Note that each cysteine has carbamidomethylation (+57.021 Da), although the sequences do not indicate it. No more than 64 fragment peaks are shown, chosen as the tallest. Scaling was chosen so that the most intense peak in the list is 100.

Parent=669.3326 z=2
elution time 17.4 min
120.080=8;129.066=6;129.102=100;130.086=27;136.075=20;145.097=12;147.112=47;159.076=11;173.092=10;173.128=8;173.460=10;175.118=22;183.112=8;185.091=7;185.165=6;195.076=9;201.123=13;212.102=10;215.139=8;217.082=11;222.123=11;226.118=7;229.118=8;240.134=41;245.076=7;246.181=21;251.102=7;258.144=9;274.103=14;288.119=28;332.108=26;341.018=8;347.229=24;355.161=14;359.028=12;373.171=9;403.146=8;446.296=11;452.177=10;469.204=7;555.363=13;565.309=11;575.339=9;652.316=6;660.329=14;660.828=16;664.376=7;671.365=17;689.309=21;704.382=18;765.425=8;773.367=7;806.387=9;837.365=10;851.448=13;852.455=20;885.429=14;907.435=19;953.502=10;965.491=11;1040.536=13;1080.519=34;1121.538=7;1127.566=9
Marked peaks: 120.080 (Imm-F), 129.102 (y1-H2O), 130.086 (y1-NH3), 147.112 (y1), 240.134 (b2-H2O), 246.181 (y2), 258.144 (b2), 347.229 (y3), 355.161 (b3-H2O), 373.171 (b3), 446.296 (y4), 469.204 (b4-H2O), 575.339 (y5), 660.329 (precursor-H2O^2+), 660.828 (precursor-H2O^2+ M+1), 704.382 (y6), 851.448 (y7), 965.491 (y8), 1080.519 (y9)
Candidate: EKDNFEEVTVK (prob. 0.99)
Modified residues: none
Error: -0.3 ppm
Intensity explained: 45%
Bonds covered: 9 of 10

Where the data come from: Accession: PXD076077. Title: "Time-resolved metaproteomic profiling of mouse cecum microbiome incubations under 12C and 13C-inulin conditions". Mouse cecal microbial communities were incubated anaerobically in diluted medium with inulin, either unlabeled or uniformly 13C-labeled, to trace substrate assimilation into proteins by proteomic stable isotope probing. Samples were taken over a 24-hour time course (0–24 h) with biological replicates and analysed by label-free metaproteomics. Enzyme: trypsin. Measured on Orbitrap Fusion (HCD).